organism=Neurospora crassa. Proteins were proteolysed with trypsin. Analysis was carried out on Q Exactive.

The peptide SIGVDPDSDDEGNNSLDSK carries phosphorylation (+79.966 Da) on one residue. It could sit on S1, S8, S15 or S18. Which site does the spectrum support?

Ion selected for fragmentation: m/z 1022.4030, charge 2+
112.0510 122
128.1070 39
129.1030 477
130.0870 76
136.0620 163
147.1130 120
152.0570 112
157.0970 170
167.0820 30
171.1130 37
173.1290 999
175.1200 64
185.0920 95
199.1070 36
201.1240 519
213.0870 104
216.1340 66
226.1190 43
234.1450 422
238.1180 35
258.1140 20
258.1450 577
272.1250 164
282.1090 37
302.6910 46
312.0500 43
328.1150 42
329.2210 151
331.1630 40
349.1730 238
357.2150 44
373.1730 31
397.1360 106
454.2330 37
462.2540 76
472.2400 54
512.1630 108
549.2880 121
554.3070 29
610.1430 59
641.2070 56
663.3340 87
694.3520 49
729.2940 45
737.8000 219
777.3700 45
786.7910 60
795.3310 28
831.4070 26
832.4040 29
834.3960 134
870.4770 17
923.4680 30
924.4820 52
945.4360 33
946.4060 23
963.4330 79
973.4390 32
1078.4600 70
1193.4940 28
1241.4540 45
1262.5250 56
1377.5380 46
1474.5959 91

Agreement with b2 at 201.1240, b3 at 258.1450 and y14++ at 786.7910 is found for S8 but not for S1. The ions y5 at 549.2880, y6 at 663.3340 and y8 at 834.3960 fit S8 and not S15. The ion evidence from y2 at 234.1450, y3 at 349.1730 and y8 at 834.3960 matches a modified S8 and not a modification on S18. The site is S8, and the peptide is written SIGVDPDS(+79.97)DDEGNNSLDSK.

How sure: 0.99
Assignments: 129.1030: y1-H2O, 130.0870: y1-NH3, 147.1130: y1, 157.0970: internal GV, 171.1130: internal IG, 173.1290: a2, 185.0920: internal DP-CO, 201.1240: b2, 213.0870: internal DP, 216.1340: y2-H2O, 234.1450: y2, 258.1450: b3, 272.1250: internal GVD, 328.1150: internal DPD, 329.2210: a4, 331.1630: y3-H2O, 349.1730: y3, 357.2150: b4, 454.2330: b5-H2O, 462.2540: y4, 472.2400: b5, 549.2880: y5, 610.1430: internal PDS(+79.97)DD, 663.3340: y6, 737.8000: y14-H3PO4++, 777.3700: y7, 786.7910: y14++, 834.3960: y8, 945.4360: y9-H2O, 946.4060: y9-NH3, 963.4330: y9, 1078.4600: y10, 1193.4940: y11, 1262.5250: y12-H3PO4, 1377.5380: y13-H3PO4, 1474.5959: y14-H3PO4